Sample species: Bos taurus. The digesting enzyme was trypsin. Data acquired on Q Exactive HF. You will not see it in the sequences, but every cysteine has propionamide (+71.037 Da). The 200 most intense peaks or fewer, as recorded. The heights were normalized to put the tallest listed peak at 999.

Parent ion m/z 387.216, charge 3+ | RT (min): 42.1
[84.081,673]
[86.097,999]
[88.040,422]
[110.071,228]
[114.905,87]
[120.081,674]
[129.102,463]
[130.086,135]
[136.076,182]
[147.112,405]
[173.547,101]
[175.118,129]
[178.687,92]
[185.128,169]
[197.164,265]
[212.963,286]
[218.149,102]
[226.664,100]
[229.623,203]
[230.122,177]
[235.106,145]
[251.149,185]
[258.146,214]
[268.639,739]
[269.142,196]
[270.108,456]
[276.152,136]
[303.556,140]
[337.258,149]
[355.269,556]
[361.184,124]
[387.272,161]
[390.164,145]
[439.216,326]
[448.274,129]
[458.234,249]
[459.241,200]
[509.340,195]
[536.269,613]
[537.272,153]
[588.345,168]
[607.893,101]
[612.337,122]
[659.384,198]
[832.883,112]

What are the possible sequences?
KLLPGDPYEK 0.99

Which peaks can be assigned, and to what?
84.081 immonium K-NH3 | 86.097 immonium L/I | 88.040 immonium D | 129.102 y1-H2O | 130.086 y1-NH3 | 136.076 immonium Y | 147.112 y1 | 218.149 b4-NH3++ | 226.664 b4++ | 258.146 y2-H2O | 268.639 y4++ | 269.142 y4++ 13C | 270.108 internal PGD | 276.152 y2 | 337.258 b3-H2O | 355.269 b3 | 390.164 internal PYE | 439.216 y3 | 509.340 b5 | 536.269 y4 | 537.272 y4 13C

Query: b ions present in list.
b3, b4 and b5.

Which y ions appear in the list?
y1, y2, y3 and y4.

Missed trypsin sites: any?
1 found, after K1.